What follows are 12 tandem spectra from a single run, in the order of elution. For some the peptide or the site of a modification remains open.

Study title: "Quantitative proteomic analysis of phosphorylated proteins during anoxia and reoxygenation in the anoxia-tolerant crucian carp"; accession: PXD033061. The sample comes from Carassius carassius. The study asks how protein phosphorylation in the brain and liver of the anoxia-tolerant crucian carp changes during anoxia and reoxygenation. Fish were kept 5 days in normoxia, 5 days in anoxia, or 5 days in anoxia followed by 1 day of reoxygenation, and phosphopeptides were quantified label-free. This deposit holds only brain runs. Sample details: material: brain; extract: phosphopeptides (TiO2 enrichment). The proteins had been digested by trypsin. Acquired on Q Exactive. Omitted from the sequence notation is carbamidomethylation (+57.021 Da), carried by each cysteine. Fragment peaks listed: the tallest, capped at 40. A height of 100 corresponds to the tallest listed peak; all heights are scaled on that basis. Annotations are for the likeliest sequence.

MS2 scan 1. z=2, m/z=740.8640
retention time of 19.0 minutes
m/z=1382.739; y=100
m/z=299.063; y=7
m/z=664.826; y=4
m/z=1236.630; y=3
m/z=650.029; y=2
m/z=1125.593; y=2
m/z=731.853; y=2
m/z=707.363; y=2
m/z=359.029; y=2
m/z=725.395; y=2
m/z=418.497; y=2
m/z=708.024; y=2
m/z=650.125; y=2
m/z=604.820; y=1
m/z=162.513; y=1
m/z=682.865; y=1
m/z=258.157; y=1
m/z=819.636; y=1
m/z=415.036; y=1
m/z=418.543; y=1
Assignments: -
Proposed sequence: unknown

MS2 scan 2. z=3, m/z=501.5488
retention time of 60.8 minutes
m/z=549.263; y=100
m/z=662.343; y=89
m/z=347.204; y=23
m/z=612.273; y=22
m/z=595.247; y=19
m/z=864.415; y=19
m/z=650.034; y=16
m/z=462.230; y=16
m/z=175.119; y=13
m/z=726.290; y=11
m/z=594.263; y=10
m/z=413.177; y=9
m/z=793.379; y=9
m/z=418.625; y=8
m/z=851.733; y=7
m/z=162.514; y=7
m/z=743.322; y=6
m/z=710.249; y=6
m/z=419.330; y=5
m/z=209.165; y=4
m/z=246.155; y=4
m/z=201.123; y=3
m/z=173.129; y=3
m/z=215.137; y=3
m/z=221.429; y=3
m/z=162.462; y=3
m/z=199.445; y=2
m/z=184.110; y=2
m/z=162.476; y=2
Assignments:
y1	175.119
y2	246.155
y3	347.204
y4	462.230
y5	549.263
y6	662.343
y7	793.379
y8	864.415
b7	710.249
b5-H3PO4	413.177
b7-H3PO4	612.273
b8-H3PO4	743.322
internal-LS-CO	173.129
internal-LS	201.123
Proposed sequence: TGS[Phospho]NAQAMLSDTAR
Confidence: possible, 55%
Could also be: T[Phospho]GSNAQAMLSDTAR (possible, 40%)

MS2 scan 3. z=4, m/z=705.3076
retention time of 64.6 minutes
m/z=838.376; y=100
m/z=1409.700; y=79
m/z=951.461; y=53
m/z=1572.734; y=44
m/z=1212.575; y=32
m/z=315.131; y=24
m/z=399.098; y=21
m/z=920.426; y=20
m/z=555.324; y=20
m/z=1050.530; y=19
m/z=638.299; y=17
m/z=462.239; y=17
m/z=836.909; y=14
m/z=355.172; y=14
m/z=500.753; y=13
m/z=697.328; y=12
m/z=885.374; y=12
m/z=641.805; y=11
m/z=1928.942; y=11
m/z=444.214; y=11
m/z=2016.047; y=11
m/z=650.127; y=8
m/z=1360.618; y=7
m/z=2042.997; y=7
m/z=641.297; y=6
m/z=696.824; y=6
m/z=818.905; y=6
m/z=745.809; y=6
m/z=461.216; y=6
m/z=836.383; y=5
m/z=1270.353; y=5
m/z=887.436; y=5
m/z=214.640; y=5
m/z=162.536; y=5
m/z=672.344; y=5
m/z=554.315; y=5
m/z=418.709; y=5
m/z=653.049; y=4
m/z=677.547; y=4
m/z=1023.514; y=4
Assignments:
y3^2	214.640
b4	444.214
b6	638.299
b7^2	355.172
b8	838.376
b9	951.461
b10	1050.530
y5-H3PO4	554.315
y9-H3PO4^2	500.753
y11-H3PO4	1212.575
Proposed sequence: ARTDHGAEIVYQS[Phospho]PDISMDGS[Phospho]PRR
Confidence: likely, 80%
Could also be: ARTDHGAEIVYQS[Phospho]PDIS[Phospho]MDGSPRR (unlikely, 5%); ARTDHGAEIVY[Phospho]QSPDISMDGS[Phospho]PRR (unlikely, 5%)

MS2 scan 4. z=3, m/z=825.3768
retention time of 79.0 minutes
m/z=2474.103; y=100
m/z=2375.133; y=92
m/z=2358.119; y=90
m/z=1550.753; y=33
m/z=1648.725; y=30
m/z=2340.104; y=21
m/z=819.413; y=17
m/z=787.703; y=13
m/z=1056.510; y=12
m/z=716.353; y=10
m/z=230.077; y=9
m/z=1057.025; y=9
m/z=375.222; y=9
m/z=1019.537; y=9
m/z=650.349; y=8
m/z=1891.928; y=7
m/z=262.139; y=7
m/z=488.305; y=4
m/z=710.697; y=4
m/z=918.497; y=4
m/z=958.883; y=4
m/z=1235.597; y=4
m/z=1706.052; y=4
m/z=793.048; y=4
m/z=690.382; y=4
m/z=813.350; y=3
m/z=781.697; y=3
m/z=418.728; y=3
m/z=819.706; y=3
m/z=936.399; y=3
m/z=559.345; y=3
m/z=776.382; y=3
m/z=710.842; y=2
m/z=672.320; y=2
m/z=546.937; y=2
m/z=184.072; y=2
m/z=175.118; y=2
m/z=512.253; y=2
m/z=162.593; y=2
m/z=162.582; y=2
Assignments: -
Proposed sequence: no peptide assigned

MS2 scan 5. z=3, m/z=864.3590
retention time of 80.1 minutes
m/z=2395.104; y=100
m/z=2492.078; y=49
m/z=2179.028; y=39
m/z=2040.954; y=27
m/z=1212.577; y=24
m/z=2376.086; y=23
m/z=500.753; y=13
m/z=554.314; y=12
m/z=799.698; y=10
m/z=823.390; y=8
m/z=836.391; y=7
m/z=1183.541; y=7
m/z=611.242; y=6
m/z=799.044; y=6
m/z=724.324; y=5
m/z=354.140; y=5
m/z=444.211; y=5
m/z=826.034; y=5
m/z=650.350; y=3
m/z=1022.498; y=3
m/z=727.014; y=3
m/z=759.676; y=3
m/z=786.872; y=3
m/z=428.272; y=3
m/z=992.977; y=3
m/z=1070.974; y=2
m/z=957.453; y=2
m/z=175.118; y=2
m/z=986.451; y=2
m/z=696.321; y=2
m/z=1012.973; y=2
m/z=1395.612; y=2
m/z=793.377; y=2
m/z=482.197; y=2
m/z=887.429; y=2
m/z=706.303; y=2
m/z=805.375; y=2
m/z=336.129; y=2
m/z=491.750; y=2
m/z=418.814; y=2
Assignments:
y1	175.118
y3	428.272
b3	354.140
b5	482.197
b6	611.242
b7	724.324
b8	823.390
b9	986.451
y5-H3PO4	554.314
y8-H3PO4^2	444.211
y9-H3PO4^2	500.753
y11-H3PO4	1212.577
b3-H2O	336.129
b8-H2O	805.375
b11-H3PO4	1183.541
b13-H3PO4	1395.612
Proposed sequence: TDHGAEIVYQS[Phospho]PDISMDGS[Phospho]PRR
Confidence: probable, 90%
Could also be: TDHGAEIVYQS[Phospho]PDIS[Phospho]MDGSPRR (unlikely, 5%)
Modified residues: phosphorylation on S11 and phosphorylation on S19; Monoisotopic mass: 2590.0560 Da; Error: -0.3 ppm; Residues the ladder does not order: T1-H3, G4-A5, Q10-S19, P20-R21

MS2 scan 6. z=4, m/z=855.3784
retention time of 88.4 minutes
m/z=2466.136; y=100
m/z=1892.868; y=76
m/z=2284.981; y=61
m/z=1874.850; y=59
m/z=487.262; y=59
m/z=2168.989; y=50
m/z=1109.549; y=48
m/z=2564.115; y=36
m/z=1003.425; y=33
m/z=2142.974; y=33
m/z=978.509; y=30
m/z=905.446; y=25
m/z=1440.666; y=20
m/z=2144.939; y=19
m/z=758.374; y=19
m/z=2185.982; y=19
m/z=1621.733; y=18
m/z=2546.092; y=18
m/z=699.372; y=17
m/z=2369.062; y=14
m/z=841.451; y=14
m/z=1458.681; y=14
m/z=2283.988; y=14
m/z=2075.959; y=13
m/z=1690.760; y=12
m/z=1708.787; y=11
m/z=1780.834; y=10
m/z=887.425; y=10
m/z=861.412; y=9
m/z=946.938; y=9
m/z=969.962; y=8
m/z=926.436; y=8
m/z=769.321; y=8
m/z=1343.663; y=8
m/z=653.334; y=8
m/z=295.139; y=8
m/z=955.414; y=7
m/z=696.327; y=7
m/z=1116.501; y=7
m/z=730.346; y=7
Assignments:
y5	487.262
y7	769.321
y9	1003.425
y10	1116.501
b6	699.372
b8	841.451
b9	978.509
b10	1109.549
b12	1343.663
b13	1458.681
b14	1621.733
b15	1708.787
b19	2144.939
y8-H3PO4	758.374
y9-H3PO4	905.446
b13-H2O	1440.666
b15-H2O	1690.760
b17-H3PO4	1892.868
b17-H3PO4^2	946.938
b21-H2O	2284.981
b23-NH3	2546.092
Proposed sequence: RVTINDAAHMPHDYSTT[Phospho]PGGTLFSTT[Phospho]PGGTR
Confidence: unlikely, 35%
Could also be: RVTINDAAHMPHDYSTT[Phospho]PGGTLFST[Phospho]TPGGTR (unlikely, 25%); RVTINDAAHMPHDYST[Phospho]TPGGTLFSTT[Phospho]PGGTR (unlikely, 10%); RVTINDAAHMPHDYS[Phospho]TTPGGTLFSTT[Phospho]PGGTR (unlikely, 10%)

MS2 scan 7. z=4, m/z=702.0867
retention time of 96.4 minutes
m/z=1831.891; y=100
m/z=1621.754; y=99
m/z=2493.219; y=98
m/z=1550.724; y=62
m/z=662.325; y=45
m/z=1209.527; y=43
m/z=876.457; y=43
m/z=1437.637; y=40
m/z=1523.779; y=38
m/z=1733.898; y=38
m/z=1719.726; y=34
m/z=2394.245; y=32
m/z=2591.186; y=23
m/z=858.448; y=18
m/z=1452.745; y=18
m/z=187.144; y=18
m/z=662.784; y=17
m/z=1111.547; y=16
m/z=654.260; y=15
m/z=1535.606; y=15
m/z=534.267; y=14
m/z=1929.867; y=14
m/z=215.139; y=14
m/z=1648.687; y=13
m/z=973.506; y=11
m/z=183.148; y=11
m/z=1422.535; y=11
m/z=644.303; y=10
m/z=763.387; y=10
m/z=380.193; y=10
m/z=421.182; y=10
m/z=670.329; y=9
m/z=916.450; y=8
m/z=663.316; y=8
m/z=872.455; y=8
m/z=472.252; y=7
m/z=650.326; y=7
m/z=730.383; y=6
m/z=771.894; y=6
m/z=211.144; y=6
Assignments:
y10^2	654.260
y11	1422.535
y12	1535.606
y13	1648.687
y14	1719.726
y16	1929.867
y22	2591.186
b2	215.139
b8	876.457
b9	973.506
y10-H3PO4	1209.527
y11-H3PO4^2	662.784
y12-H3PO4	1437.637
y13-H3PO4	1550.724
y14-H3PO4	1621.754
y16-H3PO4	1831.891
y16-H3PO4^2	916.450
y22-H3PO4	2493.219
b7-H2O	730.383
b8-H2O	858.448
a2	187.144
internal-PL-CO	183.148
internal-PL	211.144
internal-HEL	380.193
internal-PGHE	421.182
internal-PGHEL	534.267
internal-PGHELQ	662.325
Proposed sequence: LTPGHELQPLALIDARPCSRAS[Phospho]S[Phospho]R
Confidence: unlikely, 35%
Could also be: LTPGHELQPLALIDARPCS[Phospho]RASS[Phospho]R (unlikely, 35%); LTPGHELQPLALIDARPCS[Phospho]RAS[Phospho]SR (unlikely, 20%)

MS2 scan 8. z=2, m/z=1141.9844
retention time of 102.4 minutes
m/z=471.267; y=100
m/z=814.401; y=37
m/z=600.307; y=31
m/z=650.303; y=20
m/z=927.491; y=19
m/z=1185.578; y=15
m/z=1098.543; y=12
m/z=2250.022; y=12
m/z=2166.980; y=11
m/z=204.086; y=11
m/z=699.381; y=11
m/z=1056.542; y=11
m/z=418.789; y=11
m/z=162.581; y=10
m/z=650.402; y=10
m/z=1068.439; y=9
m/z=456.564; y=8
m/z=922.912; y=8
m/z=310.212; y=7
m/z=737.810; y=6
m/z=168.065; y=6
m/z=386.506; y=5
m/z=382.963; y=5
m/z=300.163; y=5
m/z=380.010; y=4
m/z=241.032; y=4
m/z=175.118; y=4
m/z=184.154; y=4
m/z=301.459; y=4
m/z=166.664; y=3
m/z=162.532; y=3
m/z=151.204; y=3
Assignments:
y1	175.118
y4	471.267
y5	600.307
y6	699.381
y7	814.401
y8	927.491
y9	1056.542
y10	1185.578
b3-H2O	310.212
Proposed sequence: ITLEDDS[Phospho]DEEELDVEPAQR
Confidence: likely, 75%
Could also be: IT[Phospho]LEDDSDEEELDVEPAQR (unlikely, 15%)

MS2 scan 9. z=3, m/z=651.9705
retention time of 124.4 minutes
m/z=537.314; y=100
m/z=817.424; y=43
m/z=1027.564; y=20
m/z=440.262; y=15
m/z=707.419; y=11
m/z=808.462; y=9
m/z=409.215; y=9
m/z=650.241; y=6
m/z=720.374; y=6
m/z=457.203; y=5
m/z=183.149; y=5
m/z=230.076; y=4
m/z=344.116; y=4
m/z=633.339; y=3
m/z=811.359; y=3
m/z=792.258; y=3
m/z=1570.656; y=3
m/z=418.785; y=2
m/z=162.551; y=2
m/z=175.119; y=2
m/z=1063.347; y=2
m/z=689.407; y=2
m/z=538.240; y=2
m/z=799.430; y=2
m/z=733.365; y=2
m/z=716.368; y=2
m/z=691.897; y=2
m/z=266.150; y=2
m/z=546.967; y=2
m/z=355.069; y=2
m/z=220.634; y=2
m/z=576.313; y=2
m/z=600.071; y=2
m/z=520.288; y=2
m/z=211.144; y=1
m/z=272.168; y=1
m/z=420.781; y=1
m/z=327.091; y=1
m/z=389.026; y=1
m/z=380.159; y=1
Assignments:
y1	175.119
y5	633.339
y6	720.374
y7	817.424
y7^2	409.215
y9	1027.564
Proposed sequence: ASSPGSSSS[Phospho]VPLPSVMLDR
Confidence: unlikely, 30%
Could also be: ASS[Phospho]PGSSSSVPLPSVMLDR (unlikely, 25%); ASSPGSS[Phospho]SSVPLPSVMLDR (unlikely, 10%); ASSPGSSS[Phospho]SVPLPSVMLDR (unlikely, 10%)

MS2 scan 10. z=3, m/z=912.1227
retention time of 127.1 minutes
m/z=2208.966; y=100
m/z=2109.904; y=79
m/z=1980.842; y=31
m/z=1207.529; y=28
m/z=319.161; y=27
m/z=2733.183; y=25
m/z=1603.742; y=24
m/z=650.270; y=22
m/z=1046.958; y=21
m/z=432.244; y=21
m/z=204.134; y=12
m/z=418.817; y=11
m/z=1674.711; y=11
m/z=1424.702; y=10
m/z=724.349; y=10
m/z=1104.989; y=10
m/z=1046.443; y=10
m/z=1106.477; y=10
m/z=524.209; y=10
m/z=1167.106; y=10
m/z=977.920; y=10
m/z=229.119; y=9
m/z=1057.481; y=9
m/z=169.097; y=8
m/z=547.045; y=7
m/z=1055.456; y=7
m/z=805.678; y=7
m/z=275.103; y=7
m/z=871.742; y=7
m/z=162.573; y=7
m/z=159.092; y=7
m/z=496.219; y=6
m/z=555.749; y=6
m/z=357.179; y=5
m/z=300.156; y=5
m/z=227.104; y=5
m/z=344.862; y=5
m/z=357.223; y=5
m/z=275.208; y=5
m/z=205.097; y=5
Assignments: -
Proposed sequence: none found

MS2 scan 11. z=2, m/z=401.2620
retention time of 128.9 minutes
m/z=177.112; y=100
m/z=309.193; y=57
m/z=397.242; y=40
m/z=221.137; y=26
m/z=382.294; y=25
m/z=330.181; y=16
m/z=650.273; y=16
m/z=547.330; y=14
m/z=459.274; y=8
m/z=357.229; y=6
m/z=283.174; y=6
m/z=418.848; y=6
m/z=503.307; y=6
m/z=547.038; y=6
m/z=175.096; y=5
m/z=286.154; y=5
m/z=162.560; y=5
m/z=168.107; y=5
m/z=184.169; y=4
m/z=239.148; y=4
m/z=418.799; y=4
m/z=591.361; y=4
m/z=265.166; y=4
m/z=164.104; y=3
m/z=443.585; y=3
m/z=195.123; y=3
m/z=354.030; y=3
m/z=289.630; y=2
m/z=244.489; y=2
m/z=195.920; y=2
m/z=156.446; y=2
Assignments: -
Proposed sequence: no reliable match

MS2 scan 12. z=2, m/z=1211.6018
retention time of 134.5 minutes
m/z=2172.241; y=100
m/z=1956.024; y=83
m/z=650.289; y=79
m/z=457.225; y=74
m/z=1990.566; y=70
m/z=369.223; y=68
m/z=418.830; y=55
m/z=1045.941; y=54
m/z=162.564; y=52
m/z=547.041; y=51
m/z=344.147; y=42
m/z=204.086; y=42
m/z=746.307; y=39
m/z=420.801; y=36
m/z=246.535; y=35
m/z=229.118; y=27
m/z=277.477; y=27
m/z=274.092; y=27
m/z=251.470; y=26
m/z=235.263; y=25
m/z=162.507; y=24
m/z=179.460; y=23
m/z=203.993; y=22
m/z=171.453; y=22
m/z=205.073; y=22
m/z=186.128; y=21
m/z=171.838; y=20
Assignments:
y3	369.223
b2	229.118
b3	344.147
b4	457.225
b18-H3PO4	1956.024
Proposed sequence: DLDLIQSTPMESTLSLKT[Phospho]PPR
Confidence: unlikely, 35%
Could also be: DLDLIQSTPMESTLS[Phospho]LKTPPR (unlikely, 15%)